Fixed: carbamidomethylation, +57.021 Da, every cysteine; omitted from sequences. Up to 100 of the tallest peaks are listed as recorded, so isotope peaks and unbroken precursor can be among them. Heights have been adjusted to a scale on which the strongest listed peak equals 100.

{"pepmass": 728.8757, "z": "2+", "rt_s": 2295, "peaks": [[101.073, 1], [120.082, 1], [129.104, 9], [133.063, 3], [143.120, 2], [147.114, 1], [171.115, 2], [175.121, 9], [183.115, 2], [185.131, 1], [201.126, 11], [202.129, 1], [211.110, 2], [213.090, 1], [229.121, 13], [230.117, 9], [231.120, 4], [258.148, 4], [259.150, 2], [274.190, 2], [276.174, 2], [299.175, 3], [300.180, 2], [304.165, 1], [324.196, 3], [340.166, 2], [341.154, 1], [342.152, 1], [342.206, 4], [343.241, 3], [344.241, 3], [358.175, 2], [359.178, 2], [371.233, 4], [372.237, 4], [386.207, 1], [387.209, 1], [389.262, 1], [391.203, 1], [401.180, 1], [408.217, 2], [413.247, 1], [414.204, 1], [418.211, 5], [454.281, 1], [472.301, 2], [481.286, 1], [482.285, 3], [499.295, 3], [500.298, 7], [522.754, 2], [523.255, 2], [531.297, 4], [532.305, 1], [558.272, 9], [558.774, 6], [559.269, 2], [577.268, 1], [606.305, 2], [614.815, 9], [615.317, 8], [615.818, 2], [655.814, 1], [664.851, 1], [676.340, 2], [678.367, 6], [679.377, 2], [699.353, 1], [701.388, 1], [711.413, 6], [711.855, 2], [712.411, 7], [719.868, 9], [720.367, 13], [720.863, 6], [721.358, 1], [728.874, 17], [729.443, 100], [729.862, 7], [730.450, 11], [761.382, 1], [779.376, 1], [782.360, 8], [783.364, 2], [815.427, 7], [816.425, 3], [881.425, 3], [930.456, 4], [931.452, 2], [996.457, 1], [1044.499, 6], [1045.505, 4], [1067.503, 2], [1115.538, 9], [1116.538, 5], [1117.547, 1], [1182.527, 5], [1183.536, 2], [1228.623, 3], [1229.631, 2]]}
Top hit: EVIANDHFINER [near certain]
Mods: none
Monoisotopic mass: 1455.7106 Da
Explained intensity: 44%
Bond coverage: 10 of 11
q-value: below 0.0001
Protein match: Phosphate-specific transport system accessory protein PhoU (phoU, A0A2R7ZYM6)
Residues: 44-55
Species: Carnobacterium divergens
Precursor neutral mass: 1455.737 Da
Fragment ions: 728.87 -> precursor(2+), 229.12 -> b(2), 720.37 -> precursor-H2O(2+) isotope, 201.13 -> a(2), 614.82 -> y(10)(2+), 719.87 -> precursor-H2O(2+), 175.12 -> y(1), 1115.54 -> y(9), 558.27 -> y(9)(2+), 615.32 -> y(10)(2+) isotope, 815.43 -> y(6), 558.77 -> y(9)(2+) isotope, 1044.50 -> y(8), 720.86 -> precursor-H2O(2+) 2nd isotope, 678.37 -> y(5), 1116.54 -> y(9) isotope, 418.21 -> y(3), 342.21 -> b(3), 1045.51 -> y(8) isotope, 930.46 -> y(7), 531.30 -> y(4), 1228.62 -> y(10), 324.20 -> b(3)-H2O, 299.18 -> internal IAN, 816.43 -> y(6) isotope, 522.75 -> y(8)(2+), 211.11 -> b(2)-H2O, 523.26 -> y(8)(2+) isotope, 1229.63 -> y(10) isotope, 408.22 -> y(6)(2+), 931.45 -> y(7) isotope, 606.31 -> y(10)-NH3(2+), 615.82 -> y(10)(2+) 2nd isotope, 202.13 -> a(2) isotope, 120.08 -> F immonium, 304.17 -> y(2), 532.31 -> y(4) isotope, 1117.55 -> y(9) 2nd isotope, 721.36 -> precursor-H2O(2+) 3rd isotope, 413.25 -> b(4), 779.38 -> b(7), 185.13 -> internal IA, 414.20 -> internal IAND, 401.18 -> y(3)-NH3
Probable co-eluting peptide: FKDADVPMTYDR/2 at m/z 729.35, with 276.17 -> b(2), 391.20 -> b(3), 577.27 -> b(5), 676.34 -> b(6), 782.36 -> y(6), 881.43 -> y(7), 996.46 -> y(8), 1067.50 -> y(9), 1182.53 -> y(10)

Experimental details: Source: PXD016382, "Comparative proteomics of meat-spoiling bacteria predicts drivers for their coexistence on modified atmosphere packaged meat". The sample: material: bacterial cells; medium: meat simulation medium; time: exponential growth phase. Digestion: trypsin. The fragmentation method was HCD, and the measurements were made on Q Exactive HF-X.